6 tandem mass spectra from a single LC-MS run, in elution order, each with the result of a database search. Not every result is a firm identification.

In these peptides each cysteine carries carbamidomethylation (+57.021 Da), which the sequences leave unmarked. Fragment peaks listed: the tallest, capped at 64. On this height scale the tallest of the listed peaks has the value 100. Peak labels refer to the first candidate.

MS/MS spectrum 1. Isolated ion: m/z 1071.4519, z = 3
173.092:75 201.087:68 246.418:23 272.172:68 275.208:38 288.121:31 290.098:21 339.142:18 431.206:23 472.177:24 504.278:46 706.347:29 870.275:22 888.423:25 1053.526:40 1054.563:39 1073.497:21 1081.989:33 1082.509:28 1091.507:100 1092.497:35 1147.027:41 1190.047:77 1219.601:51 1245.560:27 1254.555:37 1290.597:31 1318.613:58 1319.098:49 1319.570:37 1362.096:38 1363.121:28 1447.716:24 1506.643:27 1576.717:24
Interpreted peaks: 275.208 is y2, 504.278 is y4, 706.347 is y6, 1091.507 is y10, 1219.601 is y11, 1447.716 is y13, 1576.717 is y14, 888.423 is y16++, 1081.989 is y19++, 1190.047 is y21++, 1254.555 is y22++, 1362.096 is y25++, 1506.643 is y28++, 201.087 is b2, 288.121 is b3, 1073.497 is y10-H2O, 1245.560 is y22-H2O++, 173.092 is a2, 290.098 is SSD internal
Possible identities:
- AESSDSGAESEEEEAQEEVKGAEQSDNDKK [90%]
Modifications: none
Matched intensity: 58%
From protein: Acyl-CoA-binding domain-containing protein 5 (ACBD5, Q5T8D3)
Protein's organism: Homo sapiens
Measured neutral mass: 3211.334 Da

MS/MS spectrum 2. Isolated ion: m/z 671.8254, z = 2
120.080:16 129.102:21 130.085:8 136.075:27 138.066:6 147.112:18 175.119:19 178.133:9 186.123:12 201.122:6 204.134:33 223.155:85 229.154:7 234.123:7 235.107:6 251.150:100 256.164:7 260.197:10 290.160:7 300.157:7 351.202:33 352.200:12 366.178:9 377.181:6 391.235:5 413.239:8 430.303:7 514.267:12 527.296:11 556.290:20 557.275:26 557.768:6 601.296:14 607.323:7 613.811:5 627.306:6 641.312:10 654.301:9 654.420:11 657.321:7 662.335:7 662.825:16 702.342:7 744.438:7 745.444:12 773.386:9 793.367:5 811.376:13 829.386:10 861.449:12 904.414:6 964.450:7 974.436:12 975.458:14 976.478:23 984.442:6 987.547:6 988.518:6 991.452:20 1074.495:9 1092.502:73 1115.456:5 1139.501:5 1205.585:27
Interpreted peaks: 147.112 is y1, 204.134 is y2, 351.202 is y3, 514.267 is y4, 601.296 is y5, 702.342 is y6, 773.386 is y7, 904.414 is y8, 991.452 is y9, 1092.502 is y10, 1205.585 is y11, 251.150 is b2, 352.200 is b3, 641.312 is b6, 829.386 is b8, 129.102 is y1-H2O, 130.085 is y1-NH3, 186.123 is y2-H2O, 1074.495 is y10-H2O, 811.376 is b8-H2O, 974.436 is b9-H2O, 223.155 is a2, 662.825 is precursor-H2O++, 120.080 is immonium F, 136.075 is immonium Y
Possible identities:
- HLTSMATSYFGK [99%]
Modifications: none
Matched intensity: 63%
Measured neutral mass: 1341.636 Da

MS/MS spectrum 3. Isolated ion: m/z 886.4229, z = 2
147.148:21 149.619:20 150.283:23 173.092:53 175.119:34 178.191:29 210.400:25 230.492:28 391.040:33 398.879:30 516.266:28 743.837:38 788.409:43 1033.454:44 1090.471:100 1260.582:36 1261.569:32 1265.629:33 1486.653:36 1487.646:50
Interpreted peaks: 175.119 is y1, 1033.454 is y8, 1090.471 is y9, 1260.582 is y11, 743.837 is y13++, 173.092 is b2
Possible identities:
- TALPEGLGPYCAETHR [90%]
Modifications: only the fixed ones
Matched intensity: 41%
From protein: Polyamine-transporting ATPase 13A2 (ATP13A2, Q9NQ11)
Protein's organism: Homo sapiens
Measured neutral mass: 1770.831 Da

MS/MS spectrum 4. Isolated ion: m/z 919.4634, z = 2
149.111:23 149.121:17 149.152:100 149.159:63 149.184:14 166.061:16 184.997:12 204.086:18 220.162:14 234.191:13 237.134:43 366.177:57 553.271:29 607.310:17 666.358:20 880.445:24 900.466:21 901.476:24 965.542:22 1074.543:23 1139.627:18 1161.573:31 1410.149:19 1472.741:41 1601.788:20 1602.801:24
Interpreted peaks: 1472.741 is y12, 1601.788 is y13, 237.134 is b2, 366.177 is b3, 1602.801 is y13 13C
Possible identities:
- VHEPTWAQQLLQEMK [60%]
- anything else [40%]
Measured neutral mass: 1836.912 Da

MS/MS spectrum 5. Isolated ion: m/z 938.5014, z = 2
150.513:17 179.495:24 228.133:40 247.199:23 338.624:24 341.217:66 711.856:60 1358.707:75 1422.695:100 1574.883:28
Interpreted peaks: 1422.695 is y12, 711.856 is y12++, 228.133 is b2, 341.217 is b3, 1358.707 is y12-CH4SO
Possible identities:
- NLIIPPSYLTSINQM(ox)R [60%]
- anything else [40%]
Measured neutral mass: 1874.988 Da

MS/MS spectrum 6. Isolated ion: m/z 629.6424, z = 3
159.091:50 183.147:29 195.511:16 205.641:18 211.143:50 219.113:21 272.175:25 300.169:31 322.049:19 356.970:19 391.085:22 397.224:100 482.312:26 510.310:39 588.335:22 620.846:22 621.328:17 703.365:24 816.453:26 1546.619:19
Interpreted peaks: 588.335 is y6, 703.365 is y7, 816.453 is y8
Possible identities:
- YEFDLAFGQLDSPGSLK [60%]
- anything else [40%]
Measured neutral mass: 1885.905 Da

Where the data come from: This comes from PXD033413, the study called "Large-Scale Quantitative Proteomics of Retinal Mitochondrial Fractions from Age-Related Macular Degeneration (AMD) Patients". The analysed material came from Homo sapiens. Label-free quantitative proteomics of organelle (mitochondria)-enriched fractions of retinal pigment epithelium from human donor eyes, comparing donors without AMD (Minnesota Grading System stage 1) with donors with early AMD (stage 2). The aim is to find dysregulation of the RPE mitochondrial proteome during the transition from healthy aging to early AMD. Sample details: material: retinal pigment epithelium, organelle-enriched fraction; clinical group: no AMD (Minnesota Grading System stage 1). The digesting enzyme was trypsin. Instrument used: Orbitrap Fusion Lumos.